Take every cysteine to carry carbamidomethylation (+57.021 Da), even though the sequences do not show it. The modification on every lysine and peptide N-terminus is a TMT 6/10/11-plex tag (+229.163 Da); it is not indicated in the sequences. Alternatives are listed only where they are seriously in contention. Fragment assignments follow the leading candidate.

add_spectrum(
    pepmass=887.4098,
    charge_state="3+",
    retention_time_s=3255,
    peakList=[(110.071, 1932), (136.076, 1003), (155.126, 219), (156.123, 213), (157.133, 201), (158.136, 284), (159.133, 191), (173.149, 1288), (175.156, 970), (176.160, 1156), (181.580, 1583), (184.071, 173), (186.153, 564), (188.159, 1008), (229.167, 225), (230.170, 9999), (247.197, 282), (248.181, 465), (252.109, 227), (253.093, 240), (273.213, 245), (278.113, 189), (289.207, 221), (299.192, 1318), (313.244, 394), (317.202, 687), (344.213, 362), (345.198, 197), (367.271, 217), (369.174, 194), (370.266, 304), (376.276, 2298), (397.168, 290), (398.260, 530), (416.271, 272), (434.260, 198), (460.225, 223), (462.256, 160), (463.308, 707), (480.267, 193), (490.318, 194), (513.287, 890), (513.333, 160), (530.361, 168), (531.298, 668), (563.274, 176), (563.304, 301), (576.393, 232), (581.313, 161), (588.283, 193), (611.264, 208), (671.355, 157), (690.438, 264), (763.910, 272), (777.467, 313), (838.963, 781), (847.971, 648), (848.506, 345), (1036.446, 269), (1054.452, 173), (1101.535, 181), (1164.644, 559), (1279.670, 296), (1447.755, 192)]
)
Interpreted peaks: 376.276 is y1; 367.271 is y2^2; 317.202 is b1; 480.267 is b2; 581.313 is b3; 1054.452 is b7; 462.256 is b2-18; 563.304 is b3-18; 1036.446 is b7-18; 289.207 is a1; 136.076 is imm Y; 230.170 is cleaved tag
ID: SYTQDDDY[Phospho]NEEEEKK, 0.75; alternatively SYT[Phospho]QDDDYNEEEEKK, 0.15
Source protein: RNA-binding protein 25, putative (PF3D7_0610200, C6KSU9)
Protein's organism: Plasmodium falciparum
Precursor neutral mass: 2659.208 Da

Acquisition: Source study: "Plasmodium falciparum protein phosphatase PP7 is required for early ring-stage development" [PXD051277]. Source organism: Plasmodium falciparum 3D7. Recorded for this sample: strain: 3D7 DiCre PP7-HA:loxP; material: schizonts (saponin-lysed parasite pellet); medium: RPMI 1640 with Albumax II in human erythrocytes; extract: SMOAC phosphopeptide enrichment, basic reversed-phase fractionation; tmt channels: vehicle (DMSO) vs rapamycin-induced PP7 disruption, 5 each; fraction: fraction 4. The peptides result from digestion with trypsin. The instrument was Orbitrap Eclipse, and the fragmentation method was HCD.